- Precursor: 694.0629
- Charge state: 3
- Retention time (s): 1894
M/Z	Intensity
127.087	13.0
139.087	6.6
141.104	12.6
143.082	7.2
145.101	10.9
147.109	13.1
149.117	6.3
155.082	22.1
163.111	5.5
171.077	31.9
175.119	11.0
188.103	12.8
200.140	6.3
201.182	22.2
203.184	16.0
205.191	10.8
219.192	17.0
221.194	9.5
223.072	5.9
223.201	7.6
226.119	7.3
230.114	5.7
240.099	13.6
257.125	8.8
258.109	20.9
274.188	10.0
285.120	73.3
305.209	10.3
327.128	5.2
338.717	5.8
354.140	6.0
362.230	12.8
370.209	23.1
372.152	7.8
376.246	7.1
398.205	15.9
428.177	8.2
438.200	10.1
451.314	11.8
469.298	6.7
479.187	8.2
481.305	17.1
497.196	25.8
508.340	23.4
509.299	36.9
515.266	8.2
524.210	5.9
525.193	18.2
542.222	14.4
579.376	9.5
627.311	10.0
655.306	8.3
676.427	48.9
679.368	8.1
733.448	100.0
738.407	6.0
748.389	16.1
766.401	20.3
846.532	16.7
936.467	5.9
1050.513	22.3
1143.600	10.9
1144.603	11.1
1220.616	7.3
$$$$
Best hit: (itraq8)-AK(itraq8)EPATQITEEVR
Match confidence: 0.90
Molecular formula: C76[13C]14H154N24[15N]2O29; Precursor error: -5.6 ppm; Cleavages seen: 4 of 12; Order not shown by the fragments: K2-E3, P4-E11
Fragment ions: 175.119: y1; 274.188: y2; 376.246: b1; 469.298: b3(2+); 515.266: y9-NH3(2+); 1143.600: y10; 1144.603: y10 isotope

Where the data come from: Source organism: Capra hircus. The sample: strain: Anhui white goat; material: ovary; itraq mix: prepubertal and pubertal ovaries. Proteins were subjected to digestion with trypsin. The data come from Q Exactive HF.